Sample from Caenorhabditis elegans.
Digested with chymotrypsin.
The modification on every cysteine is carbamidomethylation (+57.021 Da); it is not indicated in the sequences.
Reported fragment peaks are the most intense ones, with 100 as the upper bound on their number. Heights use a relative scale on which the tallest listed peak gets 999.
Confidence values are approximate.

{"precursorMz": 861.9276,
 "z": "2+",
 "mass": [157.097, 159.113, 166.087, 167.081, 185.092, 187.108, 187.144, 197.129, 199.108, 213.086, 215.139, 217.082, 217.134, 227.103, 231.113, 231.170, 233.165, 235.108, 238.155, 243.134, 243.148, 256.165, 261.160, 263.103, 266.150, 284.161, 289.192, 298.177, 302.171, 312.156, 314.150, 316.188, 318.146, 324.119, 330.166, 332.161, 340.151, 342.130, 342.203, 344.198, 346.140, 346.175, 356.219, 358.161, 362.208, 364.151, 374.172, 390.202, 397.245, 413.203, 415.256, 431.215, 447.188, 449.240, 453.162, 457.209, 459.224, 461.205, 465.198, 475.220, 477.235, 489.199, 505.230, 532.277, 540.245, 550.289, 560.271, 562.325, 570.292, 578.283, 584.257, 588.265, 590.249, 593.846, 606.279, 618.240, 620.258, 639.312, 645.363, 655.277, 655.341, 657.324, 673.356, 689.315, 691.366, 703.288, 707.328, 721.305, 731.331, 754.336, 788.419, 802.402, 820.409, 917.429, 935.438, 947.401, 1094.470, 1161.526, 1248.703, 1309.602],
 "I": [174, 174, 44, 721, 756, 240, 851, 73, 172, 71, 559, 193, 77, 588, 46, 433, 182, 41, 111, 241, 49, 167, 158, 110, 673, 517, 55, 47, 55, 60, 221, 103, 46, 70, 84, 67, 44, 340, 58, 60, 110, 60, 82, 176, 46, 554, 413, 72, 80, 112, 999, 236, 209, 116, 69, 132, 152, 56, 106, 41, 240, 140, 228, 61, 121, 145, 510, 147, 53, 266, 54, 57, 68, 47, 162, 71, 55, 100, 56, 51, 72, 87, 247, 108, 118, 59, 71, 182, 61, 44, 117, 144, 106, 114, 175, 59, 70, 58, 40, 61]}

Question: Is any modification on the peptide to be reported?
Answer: None.

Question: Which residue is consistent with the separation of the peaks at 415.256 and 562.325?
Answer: The distance between the peaks is 147.069, which fits the residue mass of phenylalanine (F), 147.068.

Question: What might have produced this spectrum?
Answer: TITDFLEDPEFPSVL
Confidence: firm, 99%

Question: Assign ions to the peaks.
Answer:
a2 187.14
b2-H2O 197.13
b2 215.14
y2 231.17
int(PSV-H2O) 266.15
int(PSV) 284.16
b3-H2O 298.18
int(ITD-H2O) 312.16
int(FPS-H2O) 314.15
b3 316.19
int(EDP-H2O) 324.12
int(ITD) 330.17
int(FPS) 332.16
int(LED-H2O) 340.15
int(EDP) 342.13
int(TDF-H2O) 346.14
int(LED) 358.16
int(TDF) 364.15
int(PEF) 374.17
int(FLE) 390.20
y4-H2O 397.25
b4-H2O 413.20
y4 415.26
b4 431.22
int(EFPS) 461.21
int(ITDF) 477.24
int(DPEF) 489.20
int(DFLE) 505.23
a5 550.29
b5-H2O 560.27
y5 562.33
b5 578.28
int(PEFPSV) 657.32
b6-H2O 673.36
b6 691.37
y7 788.42
b7-H2O 802.40
b7 820.41
b8-H2O 917.43
b8 935.44
b10 1161.53

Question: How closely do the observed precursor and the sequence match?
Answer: The theoretical value, m/z 861.9273, yields a relative error of +0.4 ppm.

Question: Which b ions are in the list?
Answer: b2, b3, b4, b5, b6, b7, b8 and b10.